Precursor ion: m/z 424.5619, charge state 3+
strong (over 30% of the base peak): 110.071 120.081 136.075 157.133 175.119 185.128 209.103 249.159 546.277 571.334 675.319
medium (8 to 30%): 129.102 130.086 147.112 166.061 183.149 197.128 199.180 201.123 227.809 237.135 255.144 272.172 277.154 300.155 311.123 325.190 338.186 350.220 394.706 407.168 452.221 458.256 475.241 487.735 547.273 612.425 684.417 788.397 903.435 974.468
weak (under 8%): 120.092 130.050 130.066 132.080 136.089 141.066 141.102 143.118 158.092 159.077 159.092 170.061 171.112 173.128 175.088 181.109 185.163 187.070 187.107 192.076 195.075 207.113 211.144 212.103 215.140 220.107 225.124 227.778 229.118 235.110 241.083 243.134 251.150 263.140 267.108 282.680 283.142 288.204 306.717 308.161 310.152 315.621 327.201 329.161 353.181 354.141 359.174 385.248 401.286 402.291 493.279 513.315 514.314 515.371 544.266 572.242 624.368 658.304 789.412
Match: ALLADIEAHYR (99%)
Modifications: none
Molecular formula: C57H90N16O17
Mass error: -2.4 ppm
Share of listed intensity explained: 38%
Bonds covered: 9 of 10
Source protein: WASH complex subunit 5 (Washc5, Q8C2E7)
Order not fixed by the main ion series: A1-L2
Explained peaks:
175.119	y1
338.186	y2
475.241	y3
546.277	y4
675.319	y5
788.397	y6
394.706	y6++
903.435	y7
452.221	y7++
974.468	y8
487.735	y8++
185.128	b2
158.092	y1-NH3
329.161	y5-H2O++
157.133	a2
300.155	internal LAD
110.071	imm(H)
136.075	imm(Y)

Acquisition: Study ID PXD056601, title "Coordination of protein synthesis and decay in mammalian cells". This sample is of Mus musculus origin. The sample was digested using trypsin. Spectra from Orbitrap Exploris 480, fragmentation method HCD.